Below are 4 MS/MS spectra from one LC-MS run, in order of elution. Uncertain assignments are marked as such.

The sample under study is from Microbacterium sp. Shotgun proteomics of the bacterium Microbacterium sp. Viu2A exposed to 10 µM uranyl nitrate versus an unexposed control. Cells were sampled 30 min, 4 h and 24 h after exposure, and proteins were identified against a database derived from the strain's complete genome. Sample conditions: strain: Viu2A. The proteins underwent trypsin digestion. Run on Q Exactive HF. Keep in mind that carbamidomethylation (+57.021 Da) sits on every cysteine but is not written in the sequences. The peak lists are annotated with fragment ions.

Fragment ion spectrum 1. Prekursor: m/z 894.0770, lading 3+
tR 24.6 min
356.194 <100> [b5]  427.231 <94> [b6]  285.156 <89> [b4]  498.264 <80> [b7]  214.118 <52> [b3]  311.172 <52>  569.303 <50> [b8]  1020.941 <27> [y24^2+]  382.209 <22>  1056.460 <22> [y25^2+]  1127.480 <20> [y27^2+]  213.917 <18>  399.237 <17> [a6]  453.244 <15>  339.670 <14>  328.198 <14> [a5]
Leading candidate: AAAAAAAAAGGGGGGGGGSQGSGGWCRPHGGGK (0.60) / another sequence or form (0.40)
Observed mass: 2679.209 Da

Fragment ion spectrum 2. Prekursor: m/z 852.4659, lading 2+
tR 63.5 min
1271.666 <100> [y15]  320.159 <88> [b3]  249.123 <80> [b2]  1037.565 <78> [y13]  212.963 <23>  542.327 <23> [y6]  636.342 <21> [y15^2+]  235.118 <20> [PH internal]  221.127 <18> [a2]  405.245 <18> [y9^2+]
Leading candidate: TFAIPHGGGGPGIGPVAAK (0.90)
Elemental formula: C78H122N22O21
Error: +1.0 ppm
Bonds covered: 6 of 18
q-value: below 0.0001
Observed mass: 1702.917 Da
Residues the ladder does not order: T1-F2, P5-H6, P11-I13, G14-K19

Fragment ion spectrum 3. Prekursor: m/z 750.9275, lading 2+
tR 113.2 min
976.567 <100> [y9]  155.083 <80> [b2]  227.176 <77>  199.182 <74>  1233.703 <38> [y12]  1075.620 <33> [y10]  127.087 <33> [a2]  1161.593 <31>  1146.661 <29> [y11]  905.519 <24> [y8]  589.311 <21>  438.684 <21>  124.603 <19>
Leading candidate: GPLSAVAYQLVGGLR (0.90)
Elemental formula: C68H113N19O19
Error: -3.7 ppm
Bonds covered: 6 of 14
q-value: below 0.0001
Observed mass: 1499.840 Da
Residues the ladder does not order: G1-P2, Y8-R15

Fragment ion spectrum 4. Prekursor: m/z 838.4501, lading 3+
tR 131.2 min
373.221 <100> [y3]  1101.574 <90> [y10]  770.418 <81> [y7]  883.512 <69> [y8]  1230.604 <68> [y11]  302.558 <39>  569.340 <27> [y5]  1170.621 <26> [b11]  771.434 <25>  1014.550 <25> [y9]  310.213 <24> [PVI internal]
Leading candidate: MAKPVIVATQMLESMINSPVPTR (0.90)
Elemental formula: C109H189N29O32S3
Error: +2.7 ppm
Bonds covered: 8 of 22
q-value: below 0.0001
Observed mass: 2512.328 Da
Residues the ladder does not order: M1-M11, N17-S18, P19-V20, P21-R23